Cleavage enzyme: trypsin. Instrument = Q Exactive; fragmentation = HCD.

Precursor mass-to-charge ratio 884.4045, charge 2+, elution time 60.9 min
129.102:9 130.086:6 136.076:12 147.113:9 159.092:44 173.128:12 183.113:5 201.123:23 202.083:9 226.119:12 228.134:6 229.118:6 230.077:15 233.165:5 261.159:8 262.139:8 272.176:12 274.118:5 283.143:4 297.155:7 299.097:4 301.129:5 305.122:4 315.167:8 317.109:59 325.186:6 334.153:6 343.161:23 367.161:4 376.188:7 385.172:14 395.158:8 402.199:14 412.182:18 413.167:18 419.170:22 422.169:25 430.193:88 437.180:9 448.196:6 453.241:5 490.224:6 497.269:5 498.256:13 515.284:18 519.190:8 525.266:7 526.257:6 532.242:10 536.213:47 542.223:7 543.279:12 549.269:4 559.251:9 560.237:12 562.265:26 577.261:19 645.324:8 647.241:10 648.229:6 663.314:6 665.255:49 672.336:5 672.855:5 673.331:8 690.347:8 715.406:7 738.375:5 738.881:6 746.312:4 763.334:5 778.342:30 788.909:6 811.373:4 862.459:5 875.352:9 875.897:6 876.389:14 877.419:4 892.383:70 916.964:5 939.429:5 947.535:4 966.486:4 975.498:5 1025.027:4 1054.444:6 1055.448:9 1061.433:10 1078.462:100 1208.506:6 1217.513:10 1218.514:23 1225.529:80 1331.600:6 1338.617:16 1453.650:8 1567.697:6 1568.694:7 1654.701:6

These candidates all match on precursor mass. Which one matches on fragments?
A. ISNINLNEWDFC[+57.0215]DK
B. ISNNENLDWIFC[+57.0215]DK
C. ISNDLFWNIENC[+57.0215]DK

Candidate C. Series b and y, matched ions: 8 for A, 8 for B and 18 for C.

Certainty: 0.99
Matched peaks: {"y1-H2O": 129.102, "y1-NH3": 130.086, "y1": 147.113, "imm(W)": 159.092, "a2": 173.128, "b2-H2O": 183.113, "b2": 201.123, "int. SN": 202.083, "int. NI": 228.134, "int. DL": 229.118, "int. ND": 230.077, "int. LF-CO": 233.165, "int. LF": 261.159, "y2": 262.139, "b3-H2O": 297.155, "int. SND-H2O": 299.097, "int. WN": 301.129, "b3": 315.167, "int. SND": 317.109, "int. FW": 334.153, "int. NDL": 343.161, "int. DLF": 376.188, "a4": 402.199, "b4-H2O": 412.182, "b4-NH3": 413.167, "y3": 422.169, "b4": 430.193, "int. FWN": 448.196, "a5": 515.284, "y4-NH3": 519.190, "b5-H2O": 525.266, "b5-NH3": 526.257, "y4": 536.213, "b5": 543.279, "y5-H2O": 647.241, "y5-NH3": 648.229, "y5": 665.255, "b6-H2O": 672.336, "b6": 690.347, "y6": 778.342, "y7-NH3": 875.352, "p-NH3++": 875.897, "y7": 892.383, "y8-NH3": 1061.433, "y8": 1078.462, "y9-NH3": 1208.506, "y9": 1225.529, "y10": 1338.617, "y11": 1453.650, "y12": 1567.697, "y12 isotope": 1568.694, "y13": 1654.701}
Likely also present: YSWIYDEFTPC[+57.0215]SAK, charge 2, m/z 883.89; its peaks: b3 437.180, y5 562.265, y6 663.314, y8 939.429, y9 1054.444, y10 1217.513